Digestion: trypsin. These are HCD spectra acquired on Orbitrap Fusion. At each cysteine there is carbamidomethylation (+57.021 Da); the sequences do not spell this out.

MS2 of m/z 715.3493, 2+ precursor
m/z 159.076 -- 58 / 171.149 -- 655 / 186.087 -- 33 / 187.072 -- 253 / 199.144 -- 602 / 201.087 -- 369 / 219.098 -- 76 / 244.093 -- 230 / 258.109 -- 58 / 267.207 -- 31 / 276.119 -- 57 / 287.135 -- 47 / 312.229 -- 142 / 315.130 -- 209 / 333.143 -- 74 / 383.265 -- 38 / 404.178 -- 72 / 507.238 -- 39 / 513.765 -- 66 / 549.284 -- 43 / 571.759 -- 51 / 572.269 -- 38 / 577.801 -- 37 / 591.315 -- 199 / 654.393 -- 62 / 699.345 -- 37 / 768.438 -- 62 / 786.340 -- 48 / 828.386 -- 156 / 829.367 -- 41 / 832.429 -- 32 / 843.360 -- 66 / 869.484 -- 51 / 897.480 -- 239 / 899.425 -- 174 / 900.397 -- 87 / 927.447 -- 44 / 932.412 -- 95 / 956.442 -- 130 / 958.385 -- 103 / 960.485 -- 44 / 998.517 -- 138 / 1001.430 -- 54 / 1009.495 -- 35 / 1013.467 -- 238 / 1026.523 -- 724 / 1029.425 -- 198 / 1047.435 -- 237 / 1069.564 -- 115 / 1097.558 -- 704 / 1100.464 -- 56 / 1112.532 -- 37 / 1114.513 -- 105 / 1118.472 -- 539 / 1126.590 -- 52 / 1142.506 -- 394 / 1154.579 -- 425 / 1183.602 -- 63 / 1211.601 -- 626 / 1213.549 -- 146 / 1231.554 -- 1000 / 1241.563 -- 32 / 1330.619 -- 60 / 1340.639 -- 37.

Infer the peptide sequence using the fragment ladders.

The precursor, m/z 715.3493 with charge state 2+, has neutral mass 1428.684 Da.

y series, read from the C-terminus, beginning at water plus a proton (19.018):
y2 219.098: +200.080 = a mass that would fit A + E
y3 276.119: +57.021 = G
y4 333.143: +57.024 = G
y5 404.178: +71.035 = A
y? 932.412: +528.234 = an unassigned stretch
y? 1047.435: +115.023 = D
y? 1118.472: +71.037 = A
y? 1231.554: +113.082 = L/I
y? 1330.619: +99.065 = V
Remaining mass between the last y ion and MH+: 99.07 = V

b series, read from the N-terminus, beginning at a proton (1.007):
b2 199.144: +198.137 = a mass that would fit V + V
b3 312.229: +113.085 = L/I
b4 383.265: +71.036 = A
b6 654.393: +271.128 = a mass that would fit D + R
b7 768.438: +114.045 = N
b8 897.480: +129.042 = E
b9 1026.523: +129.043 = E
b10 1097.558: +71.035 = A
b11 1154.579: +57.021 = G
b12 1211.601: +57.022 = G
b13 1340.639: +129.038 = E
The last b ion falls 71.04 short of MH+ minus water, which corresponds to A

The complement of y 932.412 lies 156.11 from b 654.393: R

The matched sequence, VVLADRNEEAGGEA, has a theoretical mass of 1428.684 Da. The masses do not tell L from I, so that choice is not read from the ladders.

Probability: 99%
What each peak is: int. AD-CO (159.08), a2 (171.15), int. AGG (186.09), int. AD (187.07), b2 (199.14), y2-H2O (201.09), y2 (219.10), int. NE (244.09), y3-H2O (258.11), y3 (276.12), b3 (312.23), y4-H2O (315.13), y4 (333.14), b4 (383.27), y5 (404.18), b9 2+ (513.77), b10 2+ (549.28), b6 (654.39), b7 (768.44), a8 (869.48), b8 (897.48), y9 (932.41), b9-NH3 (1009.50), b9 (1026.52), y10-H2O (1029.43), y10 (1047.44), a10 (1069.56), b10 (1097.56), y11-H2O (1100.46), y11 (1118.47), a11 (1126.59), b11 (1154.58), a12 (1183.60), b12 (1211.60), y12-H2O (1213.55), y12 (1231.55), y13 (1330.62), b13 (1340.64)